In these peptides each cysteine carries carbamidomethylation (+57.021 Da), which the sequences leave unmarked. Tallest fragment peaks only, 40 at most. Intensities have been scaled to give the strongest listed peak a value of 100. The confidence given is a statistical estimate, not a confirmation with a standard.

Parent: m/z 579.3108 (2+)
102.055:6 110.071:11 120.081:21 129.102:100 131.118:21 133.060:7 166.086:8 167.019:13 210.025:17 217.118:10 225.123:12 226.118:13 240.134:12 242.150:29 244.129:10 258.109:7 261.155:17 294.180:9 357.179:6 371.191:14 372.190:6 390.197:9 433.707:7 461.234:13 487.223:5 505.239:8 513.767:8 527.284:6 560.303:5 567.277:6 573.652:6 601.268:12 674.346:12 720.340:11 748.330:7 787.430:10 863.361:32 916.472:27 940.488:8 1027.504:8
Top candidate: IQEINVAEKN
Posterior probability: 99%
PTMs: none
Molecular formula: C49H84N14O18
Monoisotopic mass: 1156.6088 Da
Matched intensity: 36%
Backbone bonds with an ion: 8 of 9
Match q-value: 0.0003
Taxon: Homo sapiens
Peptide ends: one end was not made by the enzyme
Order not shown by the fragments: I1-Q2
Identified fragments:
133.060  y1 +N
261.155  y2 +K
390.197  y3 +E
461.234  y4 +A
560.303  y5 +V
674.346  y6 +N
787.430  y7 +I
916.472  y8 +E
242.150  b2 +IQ
371.191  b3 +E
244.129  y2-17
372.190  y3-18
1027.504  y9-17
513.767  y9-18^2+
225.123  b2-17
357.179  int(EIN)
102.055  immonium E

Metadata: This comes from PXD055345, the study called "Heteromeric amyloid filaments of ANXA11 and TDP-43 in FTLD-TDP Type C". Organism(s): Homo sapiens. Sample details: material: prefrontal cortex, sarkosyl-insoluble filament extract; clinical group: FTLD-TDP type C; extract: sarkosyl-insoluble, chymotrypsin digest; fraction: 1. Protease used: chymotrypsin. Fragmentation: HCD; instrument: Q Exactive Plus.